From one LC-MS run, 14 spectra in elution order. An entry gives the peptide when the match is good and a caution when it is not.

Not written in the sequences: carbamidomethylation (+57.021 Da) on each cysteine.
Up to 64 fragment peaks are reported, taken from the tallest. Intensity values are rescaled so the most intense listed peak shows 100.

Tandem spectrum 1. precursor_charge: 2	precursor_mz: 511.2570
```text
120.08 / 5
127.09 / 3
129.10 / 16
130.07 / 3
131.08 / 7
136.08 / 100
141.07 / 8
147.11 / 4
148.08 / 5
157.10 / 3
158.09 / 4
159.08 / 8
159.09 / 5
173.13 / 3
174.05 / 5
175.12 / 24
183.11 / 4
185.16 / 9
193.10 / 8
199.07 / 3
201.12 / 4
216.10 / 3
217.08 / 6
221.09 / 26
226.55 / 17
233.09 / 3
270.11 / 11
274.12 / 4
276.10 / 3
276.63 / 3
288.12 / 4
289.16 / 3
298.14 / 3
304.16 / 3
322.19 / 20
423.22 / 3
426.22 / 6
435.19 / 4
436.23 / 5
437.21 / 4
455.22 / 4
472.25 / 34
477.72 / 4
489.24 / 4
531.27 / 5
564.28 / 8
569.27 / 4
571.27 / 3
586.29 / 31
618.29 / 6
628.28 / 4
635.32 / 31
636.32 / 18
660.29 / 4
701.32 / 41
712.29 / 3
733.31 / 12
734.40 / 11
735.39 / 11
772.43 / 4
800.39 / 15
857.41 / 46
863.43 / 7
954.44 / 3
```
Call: ASQ(deam)VAQNFR - 0.99
Precursor error: +0.6 ppm
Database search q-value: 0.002
Peak annotations:
120.08 → F immonium
131.08 → a2
141.07 → b2-H2O
158.09 → y1-NH3
159.08 → b2
175.12 → y1
270.11 → b3-H2O
288.12 → b3
322.19 → y2
436.23 → y3
564.28 → y4
618.29 → y5-NH3
635.32 → y5
863.43 → y7

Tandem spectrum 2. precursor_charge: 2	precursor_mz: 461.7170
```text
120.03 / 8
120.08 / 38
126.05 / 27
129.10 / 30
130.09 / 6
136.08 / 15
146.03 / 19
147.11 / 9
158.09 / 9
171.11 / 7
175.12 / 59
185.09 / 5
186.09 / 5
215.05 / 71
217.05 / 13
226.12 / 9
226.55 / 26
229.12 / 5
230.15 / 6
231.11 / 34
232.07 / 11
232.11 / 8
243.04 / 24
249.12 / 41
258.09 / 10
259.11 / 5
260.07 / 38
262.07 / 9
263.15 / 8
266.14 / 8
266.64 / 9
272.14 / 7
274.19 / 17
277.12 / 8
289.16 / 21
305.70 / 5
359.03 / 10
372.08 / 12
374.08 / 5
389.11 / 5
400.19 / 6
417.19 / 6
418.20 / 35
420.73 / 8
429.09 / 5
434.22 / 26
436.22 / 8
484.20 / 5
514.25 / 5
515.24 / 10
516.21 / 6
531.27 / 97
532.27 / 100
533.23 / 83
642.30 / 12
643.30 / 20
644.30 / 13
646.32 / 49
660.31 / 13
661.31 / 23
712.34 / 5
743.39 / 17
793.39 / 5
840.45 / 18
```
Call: EFIDENR - 0.99
Precursor error: +0.3 ppm
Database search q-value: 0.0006
Peak annotations:
120.08 → F immonium
158.09 → y1-NH3
175.12 → y1
249.12 → a2
259.11 → b2-H2O
272.14 → y2-NH3
277.12 → b2
289.16 → y2
400.19 → y3-H2O
418.20 → y3
516.21 → y4-NH3
533.23 → y4
646.32 → y5
793.39 → y6

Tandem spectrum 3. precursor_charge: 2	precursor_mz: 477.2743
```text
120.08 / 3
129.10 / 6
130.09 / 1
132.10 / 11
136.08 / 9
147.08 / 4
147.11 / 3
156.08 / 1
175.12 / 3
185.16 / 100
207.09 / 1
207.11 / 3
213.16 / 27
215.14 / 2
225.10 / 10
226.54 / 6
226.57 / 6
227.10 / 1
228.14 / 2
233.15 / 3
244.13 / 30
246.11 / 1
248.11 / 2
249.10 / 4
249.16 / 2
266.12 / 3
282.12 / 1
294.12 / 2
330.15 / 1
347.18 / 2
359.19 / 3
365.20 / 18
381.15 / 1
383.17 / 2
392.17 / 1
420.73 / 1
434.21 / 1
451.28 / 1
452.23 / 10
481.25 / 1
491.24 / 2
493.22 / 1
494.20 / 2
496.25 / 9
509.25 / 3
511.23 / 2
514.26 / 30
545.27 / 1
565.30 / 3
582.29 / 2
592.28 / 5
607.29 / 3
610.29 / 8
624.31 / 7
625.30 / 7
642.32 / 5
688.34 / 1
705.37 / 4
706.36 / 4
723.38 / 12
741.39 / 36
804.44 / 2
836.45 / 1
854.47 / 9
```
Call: VIVQHSGTL - 0.99
Precursor error: -0.1 ppm
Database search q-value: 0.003
Peak annotations:
132.10 → y1
185.16 → a2
207.09 → int HS-H2O
213.16 → b2
215.14 → y2-H2O
225.10 → int HS
228.14 → int VQ
233.15 → y2
246.11 → int SGT
266.12 → int QH
282.12 → int HSG
359.19 → y4-H2O
365.20 → int VQH
383.17 → int HSGT
452.23 → int VQHS
496.25 → y5-H2O
514.26 → y5
624.31 → y6-H2O
625.30 → y6-NH3
642.32 → y6
723.38 → y7-H2O
741.39 → y7
804.44 → b8-H2O
854.47 → y8

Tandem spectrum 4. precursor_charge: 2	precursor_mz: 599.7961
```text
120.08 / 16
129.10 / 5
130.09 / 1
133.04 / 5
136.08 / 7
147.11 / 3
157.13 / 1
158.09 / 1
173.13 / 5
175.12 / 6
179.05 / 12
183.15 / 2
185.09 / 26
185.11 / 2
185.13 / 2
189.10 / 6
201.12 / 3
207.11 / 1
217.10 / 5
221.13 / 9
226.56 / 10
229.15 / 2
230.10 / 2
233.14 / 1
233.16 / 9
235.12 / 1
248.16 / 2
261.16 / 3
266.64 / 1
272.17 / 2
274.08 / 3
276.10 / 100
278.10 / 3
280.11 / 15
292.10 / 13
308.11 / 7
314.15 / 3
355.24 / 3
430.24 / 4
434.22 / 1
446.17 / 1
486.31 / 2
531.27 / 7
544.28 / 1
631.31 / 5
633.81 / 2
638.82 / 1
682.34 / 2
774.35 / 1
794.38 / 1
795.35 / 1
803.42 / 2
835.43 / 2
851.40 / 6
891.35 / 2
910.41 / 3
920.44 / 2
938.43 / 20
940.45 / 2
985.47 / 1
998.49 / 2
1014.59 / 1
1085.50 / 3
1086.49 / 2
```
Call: IFSGYSNPSAR - 0.99
Precursor error: -0.2 ppm
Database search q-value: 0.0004
Peak annotations:
120.08 → F immonium
136.08 → Y immonium
158.09 → y1-NH3
175.12 → y1
233.16 → a2
261.16 → b2
430.24 → y4
544.28 → y5
794.38 → y7
851.40 → y8
938.43 → y9
1085.50 → y10

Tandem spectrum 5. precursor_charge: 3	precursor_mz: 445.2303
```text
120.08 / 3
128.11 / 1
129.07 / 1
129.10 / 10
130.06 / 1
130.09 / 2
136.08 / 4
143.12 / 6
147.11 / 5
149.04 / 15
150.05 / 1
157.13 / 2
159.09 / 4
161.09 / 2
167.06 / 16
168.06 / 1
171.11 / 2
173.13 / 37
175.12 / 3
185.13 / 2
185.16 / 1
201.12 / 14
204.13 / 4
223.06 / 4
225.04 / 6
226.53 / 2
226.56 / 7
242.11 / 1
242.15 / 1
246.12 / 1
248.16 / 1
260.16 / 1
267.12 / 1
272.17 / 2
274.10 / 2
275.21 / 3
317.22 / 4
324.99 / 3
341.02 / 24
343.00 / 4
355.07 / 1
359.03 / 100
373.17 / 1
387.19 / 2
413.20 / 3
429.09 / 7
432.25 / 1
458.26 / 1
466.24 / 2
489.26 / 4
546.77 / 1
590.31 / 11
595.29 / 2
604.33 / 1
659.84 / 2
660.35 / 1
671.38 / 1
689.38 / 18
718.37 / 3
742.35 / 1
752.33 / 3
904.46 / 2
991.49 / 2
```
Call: AGITSWNDVDKK - 0.90
Precursor error: +1.3 ppm
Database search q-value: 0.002
Peak annotations:
129.07 → b2
129.10 → y1-H2O
130.09 → y1-NH3
147.11 → y1
159.09 → W immonium
242.15 → b3
275.21 → y2
546.77 → y9 2+
604.33 → y5
718.37 → y6
904.46 → y7
991.49 → y8

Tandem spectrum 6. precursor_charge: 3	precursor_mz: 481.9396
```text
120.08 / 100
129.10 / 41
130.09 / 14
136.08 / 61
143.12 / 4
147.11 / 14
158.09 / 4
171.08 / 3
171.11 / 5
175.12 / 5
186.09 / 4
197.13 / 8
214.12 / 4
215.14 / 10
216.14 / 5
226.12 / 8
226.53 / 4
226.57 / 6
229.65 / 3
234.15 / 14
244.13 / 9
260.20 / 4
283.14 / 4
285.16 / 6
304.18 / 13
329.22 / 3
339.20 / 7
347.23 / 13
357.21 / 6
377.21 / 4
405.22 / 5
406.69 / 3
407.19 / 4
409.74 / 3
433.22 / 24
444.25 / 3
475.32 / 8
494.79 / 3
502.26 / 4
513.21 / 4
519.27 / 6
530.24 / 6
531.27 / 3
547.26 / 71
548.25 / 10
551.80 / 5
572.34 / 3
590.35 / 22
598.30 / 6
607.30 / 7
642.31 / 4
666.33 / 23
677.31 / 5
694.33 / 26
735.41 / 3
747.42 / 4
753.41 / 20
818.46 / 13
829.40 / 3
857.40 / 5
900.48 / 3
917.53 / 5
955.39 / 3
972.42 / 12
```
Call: ELVNAVAEKTQ(deam)LK - 0.85
Precursor error: -0.8 ppm
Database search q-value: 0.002
Peak annotations:
129.10 → y1-H2O
130.09 → y1-NH3
147.11 → y1
215.14 → a2
260.20 → y2
409.74 → y7 2+
494.79 → y9 2+
551.80 → y10 2+
747.42 → y6
818.46 → y7
917.53 → y8

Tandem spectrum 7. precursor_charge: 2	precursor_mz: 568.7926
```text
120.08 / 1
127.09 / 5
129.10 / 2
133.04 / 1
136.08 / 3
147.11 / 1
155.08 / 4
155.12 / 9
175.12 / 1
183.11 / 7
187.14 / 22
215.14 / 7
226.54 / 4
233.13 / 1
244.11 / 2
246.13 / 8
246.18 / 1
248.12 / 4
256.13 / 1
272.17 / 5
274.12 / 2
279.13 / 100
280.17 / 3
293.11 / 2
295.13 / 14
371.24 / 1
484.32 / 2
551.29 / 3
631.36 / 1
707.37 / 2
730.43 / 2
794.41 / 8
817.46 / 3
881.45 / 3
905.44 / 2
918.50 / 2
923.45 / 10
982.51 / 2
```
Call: GPTSYM(ox)LVPR - 0.90
Precursor error: +0.9 ppm
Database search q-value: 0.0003
Peak annotations:
127.09 → a2
136.08 → Y immonium
155.08 → b2
175.12 → y1
256.13 → b3
272.17 → y2
371.24 → y3
484.32 → y4
631.36 → y5
730.43 → y6-CH4SO
817.46 → y7-CH4SO
881.45 → y7
918.50 → y8-CH4SO
982.51 → y8

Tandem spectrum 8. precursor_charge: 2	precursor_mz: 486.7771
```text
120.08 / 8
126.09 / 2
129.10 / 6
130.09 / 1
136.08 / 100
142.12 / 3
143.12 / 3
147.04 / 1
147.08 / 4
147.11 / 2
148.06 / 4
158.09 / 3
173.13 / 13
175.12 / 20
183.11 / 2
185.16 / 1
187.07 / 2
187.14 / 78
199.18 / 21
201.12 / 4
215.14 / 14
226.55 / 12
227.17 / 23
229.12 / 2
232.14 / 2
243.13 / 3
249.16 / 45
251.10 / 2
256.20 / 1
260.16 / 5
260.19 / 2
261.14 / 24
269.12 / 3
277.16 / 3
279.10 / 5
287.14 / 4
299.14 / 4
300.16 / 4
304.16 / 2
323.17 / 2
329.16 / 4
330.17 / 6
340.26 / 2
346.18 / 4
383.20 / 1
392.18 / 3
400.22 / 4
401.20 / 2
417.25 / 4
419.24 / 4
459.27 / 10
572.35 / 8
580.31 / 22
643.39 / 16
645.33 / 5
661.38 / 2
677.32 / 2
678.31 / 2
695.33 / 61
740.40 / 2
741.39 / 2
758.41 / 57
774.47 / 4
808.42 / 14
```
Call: TIDALINGR - 0.99
Precursor error: -0.4 ppm
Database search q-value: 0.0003
Peak annotations:
158.09 → y1-NH3
175.12 → y1
187.14 → a2
215.14 → b2
232.14 → y2
300.16 → int IDA
329.16 → y3-NH3
330.17 → b3
346.18 → y3
383.20 → b4-H2O
401.20 → b4
459.27 → y4
572.35 → y5
643.39 → y6
740.40 → y7-H2O
741.39 → y7-NH3
758.41 → y7

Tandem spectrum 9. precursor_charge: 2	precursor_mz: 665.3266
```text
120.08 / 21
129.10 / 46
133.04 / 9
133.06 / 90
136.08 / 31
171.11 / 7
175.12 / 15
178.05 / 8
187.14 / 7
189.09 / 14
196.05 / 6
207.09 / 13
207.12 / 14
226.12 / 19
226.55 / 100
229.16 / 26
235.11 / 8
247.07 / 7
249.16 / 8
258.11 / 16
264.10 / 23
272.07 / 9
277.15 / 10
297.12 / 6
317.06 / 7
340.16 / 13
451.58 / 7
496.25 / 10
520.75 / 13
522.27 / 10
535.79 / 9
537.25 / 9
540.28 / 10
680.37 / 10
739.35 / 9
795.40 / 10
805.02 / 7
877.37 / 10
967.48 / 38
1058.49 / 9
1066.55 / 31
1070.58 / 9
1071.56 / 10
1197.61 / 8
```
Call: GTLGTIHATDVMN - 0.40; alternatively GTIGTIHATDVMN - 0.40
These differ only by I and L, which have the same mass.
Peak annotations, assuming the first:
133.06 → y1
247.07 → y2-NH3
264.10 → y2
520.75 → y10-H2O 2+
680.37 → b7
967.48 → b10
1058.49 → y10
1066.55 → b11
1197.61 → b12

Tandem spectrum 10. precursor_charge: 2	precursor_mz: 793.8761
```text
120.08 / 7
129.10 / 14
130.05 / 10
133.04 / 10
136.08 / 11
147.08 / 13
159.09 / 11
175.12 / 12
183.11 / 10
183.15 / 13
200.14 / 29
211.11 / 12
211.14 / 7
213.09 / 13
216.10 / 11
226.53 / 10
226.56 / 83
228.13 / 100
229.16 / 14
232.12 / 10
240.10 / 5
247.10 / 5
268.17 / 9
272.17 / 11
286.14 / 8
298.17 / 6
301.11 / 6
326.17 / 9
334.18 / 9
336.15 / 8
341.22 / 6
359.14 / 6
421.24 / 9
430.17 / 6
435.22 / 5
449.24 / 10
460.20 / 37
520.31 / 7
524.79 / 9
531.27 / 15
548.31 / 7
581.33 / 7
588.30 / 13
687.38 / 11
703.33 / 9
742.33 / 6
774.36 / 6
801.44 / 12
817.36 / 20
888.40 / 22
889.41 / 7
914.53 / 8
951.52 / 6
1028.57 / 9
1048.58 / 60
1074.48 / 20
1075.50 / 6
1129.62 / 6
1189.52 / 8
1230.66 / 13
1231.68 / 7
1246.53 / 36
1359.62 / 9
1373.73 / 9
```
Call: INIGDWANDKPSEQ - 0.99
Precursor error: +0.3 ppm
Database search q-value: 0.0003
Peak annotations:
130.05 → y1-NH3
147.08 → y1
159.09 → W immonium
200.14 → a2
211.11 → b2-NH3
228.13 → b2
286.14 → int IGD
341.22 → b3
359.14 → int GDW
430.17 → int GDWA
460.20 → y4
588.30 → y5
703.33 → y6
817.36 → y7
888.40 → y8
1074.48 → y9
1189.52 → y10
1246.53 → y11
1359.62 → y12

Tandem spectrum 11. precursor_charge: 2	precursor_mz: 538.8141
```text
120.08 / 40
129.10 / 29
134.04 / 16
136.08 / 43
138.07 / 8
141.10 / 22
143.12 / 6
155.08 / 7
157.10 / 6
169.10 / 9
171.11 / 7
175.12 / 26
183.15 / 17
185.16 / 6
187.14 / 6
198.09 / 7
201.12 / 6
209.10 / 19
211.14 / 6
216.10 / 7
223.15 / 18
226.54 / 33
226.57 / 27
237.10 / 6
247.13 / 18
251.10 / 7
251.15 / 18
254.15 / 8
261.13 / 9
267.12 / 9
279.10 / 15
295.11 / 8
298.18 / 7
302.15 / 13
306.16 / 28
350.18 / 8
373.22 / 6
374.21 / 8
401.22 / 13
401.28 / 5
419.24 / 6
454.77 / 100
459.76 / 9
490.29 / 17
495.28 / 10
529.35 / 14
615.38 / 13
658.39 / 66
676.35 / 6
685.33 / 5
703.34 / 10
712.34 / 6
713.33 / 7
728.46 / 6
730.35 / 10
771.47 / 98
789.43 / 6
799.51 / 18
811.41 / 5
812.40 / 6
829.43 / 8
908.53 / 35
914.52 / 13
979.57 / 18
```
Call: PAHLEQLLR - 0.99
Precursor error: -0.2 ppm
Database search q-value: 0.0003
Peak annotations:
141.10 → a2
169.10 → b2
175.12 → y1
209.10 → int AH
223.15 → int HL-CO
251.15 → int HL
306.16 → b3
419.24 → b4
454.77 → y7 2+
490.29 → y8 2+
529.35 → y4
658.39 → y5
676.35 → b6
771.47 → y6
789.43 → b7
908.53 → y7
979.57 → y8

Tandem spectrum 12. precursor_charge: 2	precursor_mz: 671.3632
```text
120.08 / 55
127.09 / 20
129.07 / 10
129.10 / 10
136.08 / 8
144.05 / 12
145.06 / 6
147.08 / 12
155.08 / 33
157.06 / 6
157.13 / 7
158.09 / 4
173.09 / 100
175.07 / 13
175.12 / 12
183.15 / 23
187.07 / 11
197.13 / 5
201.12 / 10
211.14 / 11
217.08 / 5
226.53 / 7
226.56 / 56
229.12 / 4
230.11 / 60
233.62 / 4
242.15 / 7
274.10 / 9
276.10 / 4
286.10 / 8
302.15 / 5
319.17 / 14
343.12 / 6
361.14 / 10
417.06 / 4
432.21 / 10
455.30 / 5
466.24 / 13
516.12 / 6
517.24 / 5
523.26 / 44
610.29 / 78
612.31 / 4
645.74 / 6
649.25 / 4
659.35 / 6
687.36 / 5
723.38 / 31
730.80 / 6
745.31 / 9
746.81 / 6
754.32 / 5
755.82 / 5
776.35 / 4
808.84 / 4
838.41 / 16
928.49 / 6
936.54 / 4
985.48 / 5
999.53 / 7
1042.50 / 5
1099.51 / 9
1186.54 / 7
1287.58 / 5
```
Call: AIGAGLAM(ox)GIGAIGPG - 0.50; alternatively AIGAGLAM(ox)GLGAIGPG - 0.25
These differ only by I and L, which have the same mass.
Peak annotations, assuming the first:
155.08 → y2-H2O
157.13 → a2
173.09 → y2
230.11 → y3
242.15 → b3
276.10 → int AM(ox)G
928.49 → b11
999.53 → b12

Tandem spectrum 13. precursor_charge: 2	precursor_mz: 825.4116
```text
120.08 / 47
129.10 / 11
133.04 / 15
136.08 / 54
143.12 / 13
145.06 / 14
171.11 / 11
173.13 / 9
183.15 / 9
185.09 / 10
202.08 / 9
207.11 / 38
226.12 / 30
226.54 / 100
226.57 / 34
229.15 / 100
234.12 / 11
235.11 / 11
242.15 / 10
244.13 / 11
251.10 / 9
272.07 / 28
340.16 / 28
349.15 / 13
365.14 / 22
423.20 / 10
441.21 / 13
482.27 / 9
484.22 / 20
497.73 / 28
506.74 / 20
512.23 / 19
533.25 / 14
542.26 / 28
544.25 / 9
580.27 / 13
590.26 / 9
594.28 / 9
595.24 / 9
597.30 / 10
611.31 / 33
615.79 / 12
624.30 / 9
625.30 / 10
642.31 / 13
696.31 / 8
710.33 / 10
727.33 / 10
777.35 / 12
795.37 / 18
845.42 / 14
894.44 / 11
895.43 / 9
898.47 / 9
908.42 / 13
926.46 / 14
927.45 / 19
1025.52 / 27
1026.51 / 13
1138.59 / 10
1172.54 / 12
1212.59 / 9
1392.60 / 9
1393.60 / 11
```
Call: YSNFIVTVEDHNVL - 0.95
Precursor error: -0.6 ppm
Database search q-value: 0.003
Peak annotations:
120.08 → F immonium
136.08 → Y immonium
251.10 → b2
365.14 → b3
482.27 → y4
580.27 → y5-NH3
597.30 → y5
625.30 → b5
710.33 → b12 2+
926.46 → y8
1025.52 → y9
1138.59 → y10

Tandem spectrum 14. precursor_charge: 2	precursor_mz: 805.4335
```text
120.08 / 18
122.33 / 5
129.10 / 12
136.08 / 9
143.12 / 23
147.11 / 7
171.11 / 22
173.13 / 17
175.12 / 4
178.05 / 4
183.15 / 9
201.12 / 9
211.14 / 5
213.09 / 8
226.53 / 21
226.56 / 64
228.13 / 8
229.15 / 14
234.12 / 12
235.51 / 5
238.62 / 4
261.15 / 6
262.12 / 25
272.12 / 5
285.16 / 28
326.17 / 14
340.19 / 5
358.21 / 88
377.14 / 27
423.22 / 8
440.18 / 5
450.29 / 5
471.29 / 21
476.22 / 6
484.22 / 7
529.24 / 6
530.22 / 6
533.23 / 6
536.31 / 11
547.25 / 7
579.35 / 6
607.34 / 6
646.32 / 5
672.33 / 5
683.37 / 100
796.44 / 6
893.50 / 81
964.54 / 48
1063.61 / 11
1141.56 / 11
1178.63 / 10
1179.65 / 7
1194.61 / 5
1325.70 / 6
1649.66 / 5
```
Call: GINFDVAPIPDLPGGK - 0.99
Precursor error: +0.8 ppm
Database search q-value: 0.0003
Peak annotations:
120.08 → F immonium
129.10 → y1-H2O
143.12 → a2
147.11 → y1
171.11 → b2
183.15 → int PI-CO
211.14 → int PI
213.09 → int PD
228.13 → int IN
234.12 → int NF-CO
261.15 → y3
262.12 → int NF
285.16 → b3
326.17 → int IPD
358.21 → y4
377.14 → int NFD
423.22 → int PIPD
471.29 → y5
529.24 → b5-H2O
530.22 → b5-NH3
536.31 → int PIPDL
547.25 → b5
646.32 → b6
683.37 → y7
796.44 → y8
893.50 → y9
964.54 → y10
1063.61 → y11
1178.63 → y12
1325.70 → y13

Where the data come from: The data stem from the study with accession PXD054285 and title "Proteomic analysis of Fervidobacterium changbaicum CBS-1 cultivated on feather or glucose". Species: Fervidobacterium changbaicum. Bead-beating protein extraction, short SDS-PAGE migration, single band excision, cysteine alkylation, trypsin digestion; Exploris 480 data-dependent acquisition, label-free spectral counting. Recorded for this sample: strain: CBS-1; genome: CP026721. The protein sample was treated with trypsin for digestion. Spectrometer: Orbitrap Exploris 480.